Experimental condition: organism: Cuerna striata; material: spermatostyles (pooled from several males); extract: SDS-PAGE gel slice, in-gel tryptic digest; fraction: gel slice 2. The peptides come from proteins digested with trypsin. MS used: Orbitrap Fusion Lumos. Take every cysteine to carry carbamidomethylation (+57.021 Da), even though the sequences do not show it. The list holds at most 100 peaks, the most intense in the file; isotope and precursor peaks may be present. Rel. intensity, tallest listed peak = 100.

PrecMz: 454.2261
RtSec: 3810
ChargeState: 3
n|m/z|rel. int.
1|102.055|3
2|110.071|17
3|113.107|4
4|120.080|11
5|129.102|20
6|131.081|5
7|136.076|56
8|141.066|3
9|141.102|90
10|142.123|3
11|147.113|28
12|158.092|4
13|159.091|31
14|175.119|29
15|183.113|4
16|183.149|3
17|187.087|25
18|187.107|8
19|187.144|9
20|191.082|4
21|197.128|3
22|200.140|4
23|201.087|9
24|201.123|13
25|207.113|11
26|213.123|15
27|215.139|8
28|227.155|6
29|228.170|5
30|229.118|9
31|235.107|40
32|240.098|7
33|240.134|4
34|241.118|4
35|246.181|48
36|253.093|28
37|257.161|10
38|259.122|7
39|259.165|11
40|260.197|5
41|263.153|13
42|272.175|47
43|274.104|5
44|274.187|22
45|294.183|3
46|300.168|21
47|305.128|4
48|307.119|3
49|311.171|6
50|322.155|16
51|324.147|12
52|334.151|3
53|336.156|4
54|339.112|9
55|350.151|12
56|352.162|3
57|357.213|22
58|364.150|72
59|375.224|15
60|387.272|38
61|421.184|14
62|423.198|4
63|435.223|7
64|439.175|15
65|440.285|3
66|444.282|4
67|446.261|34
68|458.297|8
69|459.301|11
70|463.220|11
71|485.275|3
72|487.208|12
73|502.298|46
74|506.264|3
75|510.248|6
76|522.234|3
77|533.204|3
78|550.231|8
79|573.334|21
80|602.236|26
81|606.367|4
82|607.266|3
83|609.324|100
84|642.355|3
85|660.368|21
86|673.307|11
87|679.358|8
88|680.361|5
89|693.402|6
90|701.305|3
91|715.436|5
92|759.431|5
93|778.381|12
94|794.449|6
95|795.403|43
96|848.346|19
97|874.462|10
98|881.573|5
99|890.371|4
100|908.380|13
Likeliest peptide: YWHDVSADIVR
P(correct): 99%
Molecular formula: C62H89N17O18 | Monoisotopic mass: 1359.6571 Da | Precursor mass error: -0.5 ppm | Bonds covered: 9 of 10 | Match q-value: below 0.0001 | From protein: alkaline phosphatase (g.32916, A0A1B6H2P8) | Protein positions: 56-66 | Neutral mass: 1359.656 Da | Stretches of unproven order: Y1-W2
Annotation: imm H = 110.071 | imm Y = 136.076 | y(1)-NH3+ = 158.092 | imm W = 159.091 | y(1)+ = 175.119 | y(2)-NH3+ = 257.161 | SAD internal = 274.104 | y(2)+ = 274.187 | a(2)+ = 322.155 | b(2)+ = 350.151 | HDV internal = 352.162 | y(3)+ = 387.272 | b(7)-H2O++ = 421.184 | WHD internal = 439.175 | y(4)-NH3+ = 485.275 | b(3)+ = 487.208 | y(4)+ = 502.298 | y(9)++ = 506.264 | y(5)+ = 573.334 | b(4)+ = 602.236 | y(6)-H2O+ = 642.355 | y(6)+ = 660.368 | a(5)+ = 673.307 | b(5)+ = 701.305 | y(7)+ = 759.431 | y(8)+ = 874.462